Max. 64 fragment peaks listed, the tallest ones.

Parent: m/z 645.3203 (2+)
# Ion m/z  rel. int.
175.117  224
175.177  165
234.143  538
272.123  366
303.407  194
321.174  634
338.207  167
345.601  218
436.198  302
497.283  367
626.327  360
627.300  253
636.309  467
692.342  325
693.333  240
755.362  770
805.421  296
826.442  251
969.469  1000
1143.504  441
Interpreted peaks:
y2	234.143
y3	321.174
y4	436.198
b5	497.283
b6	626.327
precursor-H2O^2	636.309
b7	755.362
b9	969.469
b11	1143.504
Top candidate: [+27.9949]-RGGVVEEVDSSK [moderate]
Neutral mass: 1288.626 Da

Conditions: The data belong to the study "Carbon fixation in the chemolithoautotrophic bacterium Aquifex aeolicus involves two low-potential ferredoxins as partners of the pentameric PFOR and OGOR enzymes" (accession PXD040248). Sample: Aquifex aeolicus. Sample conditions: strain: VF5; material: cells; medium: SME mineral medium with thiosulfate under H2/CO2; time: late exponential phase; extract: total protein extract (5% SDS), S-Trap digestion. The peptides come from proteins digested with trypsin. The fragmentation method was HCD, and the measurements were made on Q Exactive.